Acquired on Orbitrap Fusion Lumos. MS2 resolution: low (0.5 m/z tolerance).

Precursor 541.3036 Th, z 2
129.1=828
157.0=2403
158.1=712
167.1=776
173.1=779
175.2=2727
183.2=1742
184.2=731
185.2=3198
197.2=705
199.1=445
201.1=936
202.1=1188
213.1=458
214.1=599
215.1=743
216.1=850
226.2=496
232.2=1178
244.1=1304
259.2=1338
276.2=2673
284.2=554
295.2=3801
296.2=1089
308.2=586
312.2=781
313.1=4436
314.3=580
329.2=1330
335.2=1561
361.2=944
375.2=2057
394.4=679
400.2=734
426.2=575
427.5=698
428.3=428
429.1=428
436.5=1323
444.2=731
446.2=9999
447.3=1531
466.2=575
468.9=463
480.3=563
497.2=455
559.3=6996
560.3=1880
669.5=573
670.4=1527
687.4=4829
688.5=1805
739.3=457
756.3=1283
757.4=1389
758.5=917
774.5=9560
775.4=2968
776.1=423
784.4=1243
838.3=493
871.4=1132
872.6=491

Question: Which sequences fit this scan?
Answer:
#1 [Ammonia-loss]-QVPSQIAVTR (very high)

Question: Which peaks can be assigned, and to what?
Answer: 446.2: y4 | 774.5: y7 | 559.3: y5 | 687.4: y6 | 775.4: y7 isotope | 175.2: y1 | 276.2: y2 | 157.0: y1-H2O | 375.2: y3 | 560.3: y5 isotope | 688.5: y6 isotope | 183.2: a2 | 335.2: y6-H2O 2+ | 447.3: y4 isotope | 670.4: y6-NH3 | 757.4: y7-NH3 | 259.2: y2-NH3 | 436.5: y8 2+ | 871.4: y8 | 308.2: b3 | 872.6: y8 isotope

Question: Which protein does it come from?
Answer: Leucine-rich PPR motif-containing protein, mitochondrial (Lrpprc, Q6PB66), residues 1134 to 1143.

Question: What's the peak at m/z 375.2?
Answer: The signal at m/z 375.2 is annotated y3: the last 3 residues (VTR), charge 1+.